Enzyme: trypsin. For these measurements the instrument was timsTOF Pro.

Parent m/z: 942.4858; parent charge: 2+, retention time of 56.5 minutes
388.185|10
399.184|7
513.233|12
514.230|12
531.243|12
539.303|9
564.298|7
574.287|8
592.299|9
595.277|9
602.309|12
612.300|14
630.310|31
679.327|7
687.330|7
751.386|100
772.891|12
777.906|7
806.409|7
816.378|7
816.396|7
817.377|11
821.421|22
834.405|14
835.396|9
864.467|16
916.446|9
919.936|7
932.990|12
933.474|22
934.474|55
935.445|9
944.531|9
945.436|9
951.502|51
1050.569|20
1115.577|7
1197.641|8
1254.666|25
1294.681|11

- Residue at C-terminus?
  R, arginine.

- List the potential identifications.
  EISSNVGFVSLPDQVHR
Est. probability: 0.99
Alternative assignments: none

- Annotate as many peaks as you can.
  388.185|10 [internal-SSNV]
399.184|7 [b4-H2O]
513.233|12 [b5-H2O]
514.230|12 [unassigned]
531.243|12 [b5]
539.303|9 [y4]
564.298|7 [unassigned]
574.287|8 [unassigned]
592.299|9 [unassigned]
595.277|9 [unassigned]
602.309|12 [unassigned]
612.300|14 [b6-H2O]
630.310|31 [b6]
679.327|7 [unassigned]
687.330|7 [b7]
751.386|100 [y6]
772.891|12 [unassigned]
777.906|7 [y14++]
806.409|7 [a8]
816.378|7 [unassigned]
816.396|7 [b8-H2O]
817.377|11 [b8-NH3]
821.421|22 [y15++]
834.405|14 [b8]
835.396|9 [unassigned]
864.467|16 [y7]
916.446|9 [b9-NH3]
919.936|7 [unassigned]
932.990|12 [unassigned]
933.474|22 [b9]
934.474|55 [y8-NH3]
935.445|9 [unassigned]
944.531|9 [unassigned]
945.436|9 [unassigned]
951.502|51 [y8]
1050.569|20 [y9]
1115.577|7 [b11-H2O]
1197.641|8 [y10]
1254.666|25 [y11]
1294.681|11 [unassigned]

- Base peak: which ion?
  The identity of the m/z 751.386 peak is y6: the last 6 residues (PDQVHR), charge 1+.

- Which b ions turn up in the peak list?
  b5, b6, b7, b8 and b9.

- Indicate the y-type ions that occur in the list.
  y4, y6, y7, y8, y9, y10, y11, y14 and y15.

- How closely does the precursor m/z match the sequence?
  m/z calculated: 942.4841. Resulting error: +1.8 ppm.